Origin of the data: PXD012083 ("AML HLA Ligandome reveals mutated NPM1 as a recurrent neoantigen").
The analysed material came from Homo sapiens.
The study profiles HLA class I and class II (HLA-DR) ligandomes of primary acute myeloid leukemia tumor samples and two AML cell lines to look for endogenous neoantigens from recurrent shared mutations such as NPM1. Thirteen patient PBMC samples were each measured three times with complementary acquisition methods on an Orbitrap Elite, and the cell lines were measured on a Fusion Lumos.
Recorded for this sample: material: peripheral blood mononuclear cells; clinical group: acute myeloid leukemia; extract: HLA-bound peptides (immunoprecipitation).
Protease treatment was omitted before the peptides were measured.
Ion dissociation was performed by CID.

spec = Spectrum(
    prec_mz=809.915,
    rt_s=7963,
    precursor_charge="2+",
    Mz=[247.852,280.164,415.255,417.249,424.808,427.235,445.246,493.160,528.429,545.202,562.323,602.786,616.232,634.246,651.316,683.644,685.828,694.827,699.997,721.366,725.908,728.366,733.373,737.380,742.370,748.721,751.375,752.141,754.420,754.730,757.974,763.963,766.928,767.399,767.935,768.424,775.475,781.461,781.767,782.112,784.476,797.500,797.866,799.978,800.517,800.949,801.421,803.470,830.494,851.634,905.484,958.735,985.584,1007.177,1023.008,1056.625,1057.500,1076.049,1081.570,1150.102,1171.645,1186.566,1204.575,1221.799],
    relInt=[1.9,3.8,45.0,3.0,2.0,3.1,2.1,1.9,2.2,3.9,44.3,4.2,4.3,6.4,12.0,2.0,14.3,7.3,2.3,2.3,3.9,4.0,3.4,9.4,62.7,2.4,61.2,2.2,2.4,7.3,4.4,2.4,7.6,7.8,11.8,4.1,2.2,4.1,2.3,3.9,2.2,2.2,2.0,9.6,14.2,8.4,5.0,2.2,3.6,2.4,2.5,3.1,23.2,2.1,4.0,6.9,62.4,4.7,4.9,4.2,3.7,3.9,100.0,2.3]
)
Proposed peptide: GFAGDDAPRAVFPSIV
ID confidence: 0.99
Mods: none
Chemical formula: C74H111N19O22
Calculated monoisotopic mass: 1617.8151 Da
Explained intensity: 71%
Stretches of unproven order: G1-D5, P8-V11
Fragment annotation: b12 = 1204.575, b15-H2O++ = 742.370, b11 = 1057.500, b15++ = 751.375, y4 = 415.255, y5 = 562.323, y9 = 985.584, b14-H2O++ = 685.828, b13++ = 651.316, b14++ = 694.827, y10 = 1056.625, b7 = 634.246, b7-H2O = 616.232, b12++ = 602.786, b12-H2O = 1186.566, b6-H2O = 545.202, y11 = 1171.645, int(FPSI) = 445.246